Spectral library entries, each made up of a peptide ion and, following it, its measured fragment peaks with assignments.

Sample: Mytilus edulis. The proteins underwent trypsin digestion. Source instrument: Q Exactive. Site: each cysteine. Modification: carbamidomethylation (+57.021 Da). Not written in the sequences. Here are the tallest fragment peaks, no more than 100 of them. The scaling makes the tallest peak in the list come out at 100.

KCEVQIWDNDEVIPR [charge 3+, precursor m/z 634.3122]
132.080 19
136.075 36
141.065 7
143.117 8
147.112 22
158.092 16 y(1)-NH3
159.091 100 W immonium
170.059 9
173.128 9
175.119 42 y(1)
183.112 8
183.149 7
185.055 7
185.091 8
185.164 18
186.087 6
187.085 6
187.143 6
195.112 8
197.128 7
199.070 6
199.180 6
200.139 8 internal VQ-CO
201.122 19 internal EV-CO
215.138 6
216.096 19
226.118 15
227.102 6
228.134 8 internal VQ
229.117 16 internal EV
230.077 28 internal DN
231.077 8
233.130 7
240.096 7
242.149 6 internal QI
249.159 6
255.144 41 y(2)-NH3
260.195 7
272.105 8 b(2)-NH3
272.171 100 y(2)
285.086 18
289.133 6 b(2)
290.079 21 internal CE
294.181 7
371.227 6
385.254 40 y(3)
389.146 20 internal CEV
400.164 8 b(3)-H2O
484.323 72 y(4)
500.247 8
514.153 7
517.240 20 b(4)
519.249 6
529.204 15
534.268 17
576.304 6
582.281 7
583.271 7
595.352 19 y(5)-H2O
613.365 81 y(5)
622.295 15
628.277 7 b(5)-NH3
645.299 45 b(5)
678.340 8
682.336 6
683.341 6
713.381 5
715.394 7
723.367 16
728.390 38 y(6)
730.389 24 a(6)
740.369 6 b(6)-H2O
753.342 6
758.382 67 b(6)
759.396 9
779.397 8
780.407 17
798.433 5
811.354 6
823.443 6
825.404 6 y(7)-NH3
835.439 22
840.364 7
842.433 56 y(7)
862.423 7
938.513 14
939.456 16 y(8)-H2O
940.438 28 y(8)-NH3
941.417 15
950.461 6
957.456 87 y(8)
959.478 7
1007.512 14
1037.503 24
1052.523 27
1059.494 8 b(8)
1126.518 19 y(9)-NH3
1143.546 37 y(9)
1256.624 14 y(10)
1510.255 6
Posterior probability: 99%

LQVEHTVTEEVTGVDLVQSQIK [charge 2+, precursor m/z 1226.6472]
169.373 13
199.110 14
242.151 22 b(2)
283.641 15
341.220 20 b(3)
350.809 20
431.693 21
467.218 20
475.286 27 y(4)
557.334 23
603.347 38 y(5)
607.315 44 b(5)
659.388 25
671.733 21
690.357 41 b(6)-H2O
702.411 28 y(6)
708.364 100 b(6)
789.420 40 b(7)-H2O
807.437 36 b(7)
815.504 26 y(7)
934.369 82
992.514 24
1086.634 30 y(10)
1087.082 41
1144.557 36
1156.600 83
1173.622 95
1187.662 40 y(11)
1217.631 35 p-H2O 2+
1266.632 30
1286.738 31 y(12)
1432.313 32
1544.806 31 y(14)
1615.573 28
1645.855 93 y(15)
Posterior probability: 99%